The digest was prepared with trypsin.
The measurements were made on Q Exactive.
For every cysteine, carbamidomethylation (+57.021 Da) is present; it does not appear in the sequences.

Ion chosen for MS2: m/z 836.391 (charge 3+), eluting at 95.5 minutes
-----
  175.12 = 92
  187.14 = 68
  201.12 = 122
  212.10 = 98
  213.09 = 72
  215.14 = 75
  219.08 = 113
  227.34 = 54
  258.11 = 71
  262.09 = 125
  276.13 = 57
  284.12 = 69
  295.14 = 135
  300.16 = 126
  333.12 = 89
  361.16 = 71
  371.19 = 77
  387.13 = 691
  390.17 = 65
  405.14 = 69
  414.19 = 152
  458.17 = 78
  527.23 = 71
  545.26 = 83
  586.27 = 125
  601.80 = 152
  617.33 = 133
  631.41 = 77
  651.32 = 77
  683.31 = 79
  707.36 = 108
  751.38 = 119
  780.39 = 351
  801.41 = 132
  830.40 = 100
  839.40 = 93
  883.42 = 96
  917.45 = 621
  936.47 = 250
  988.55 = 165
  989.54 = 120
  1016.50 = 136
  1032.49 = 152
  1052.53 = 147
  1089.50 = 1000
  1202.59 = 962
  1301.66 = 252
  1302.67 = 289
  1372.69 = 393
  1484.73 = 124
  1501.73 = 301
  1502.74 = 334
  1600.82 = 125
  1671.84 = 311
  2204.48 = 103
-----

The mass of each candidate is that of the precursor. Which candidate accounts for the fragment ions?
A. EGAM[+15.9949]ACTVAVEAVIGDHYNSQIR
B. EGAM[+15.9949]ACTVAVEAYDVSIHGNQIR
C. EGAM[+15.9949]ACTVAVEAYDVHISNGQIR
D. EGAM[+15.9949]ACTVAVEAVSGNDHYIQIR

(A)

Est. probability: 99%
Annotated peaks: y1 (175.12), y5 (617.33), y6 (780.39), y7 (917.45), y8 (1032.49), y9 (1089.50), y9 2+ (545.26), y10 (1202.59), y10 2+ (601.80), y11 (1301.66), y12 (1372.69), y13 (1501.73), y13 2+ (751.38), y14 (1600.82), y15 (1671.84), y17 2+ (936.47), y18 2+ (1016.50), b3 (258.11), b4 (405.14), y13-NH3 (1484.73), b4-H2O (387.13), b5-H2O (458.17), prec-H2O 3+ (830.40), int. TV (201.12), int. AM[+15.9949] (219.08), int. CT (262.09), int. AVE (300.16), int. ACT (333.12), int. AVEA (371.19), y11 isotope (1302.67), y13 isotope (1502.74)